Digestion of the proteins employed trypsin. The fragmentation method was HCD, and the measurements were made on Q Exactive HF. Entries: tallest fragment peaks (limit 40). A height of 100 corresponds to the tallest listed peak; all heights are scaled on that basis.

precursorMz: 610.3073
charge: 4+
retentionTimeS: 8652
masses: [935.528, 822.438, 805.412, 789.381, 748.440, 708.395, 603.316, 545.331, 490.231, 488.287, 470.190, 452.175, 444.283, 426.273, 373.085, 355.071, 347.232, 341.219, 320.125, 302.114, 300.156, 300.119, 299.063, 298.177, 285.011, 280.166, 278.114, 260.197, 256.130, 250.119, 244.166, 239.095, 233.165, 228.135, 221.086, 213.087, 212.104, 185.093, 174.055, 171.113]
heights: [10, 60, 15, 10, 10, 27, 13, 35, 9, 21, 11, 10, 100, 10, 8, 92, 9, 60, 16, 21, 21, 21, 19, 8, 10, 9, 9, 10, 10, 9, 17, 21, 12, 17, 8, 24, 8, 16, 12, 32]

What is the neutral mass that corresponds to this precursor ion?
2437.200 Da, calculated as (m/z − 1.00728) × 4.

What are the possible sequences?
#1 GLEW[+3.9949]IGEINPDSSTINYTPSLK [90%]

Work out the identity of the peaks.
{"444.283": "y4", "822.438": "y7", "545.331": "y5", "171.113": "b2", "708.395": "y6", "213.087": "internal PD", "302.114": "internal EW[+3.9949]-H2O", "300.119": "internal PDS", "300.156": "b3", "228.135": "internal IN", "320.125": "internal EW[+3.9949]", "185.093": "internal PS", "805.412": "y7-NH3", "603.316": "b5", "260.197": "y2", "789.381": "b7", "935.528": "y8", "426.273": "y4-H2O", "490.231": "b4", "280.166": "internal PSL-H2O", "250.119": "internal NY-CO", "347.232": "y3", "278.114": "internal NY", "212.104": "internal NP", "298.177": "internal PSL"}

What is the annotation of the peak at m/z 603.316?
The peak at m/z 603.316 is assigned to b5, which represents the first 5 residues (GLEWI), charge 1+.

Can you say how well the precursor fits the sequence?
The deviation from the calculated m/z of 610.3076 is -0.5 ppm.

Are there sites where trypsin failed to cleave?
Missed cleavages: none.

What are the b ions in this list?
b2, b3, b4, b5 and b7.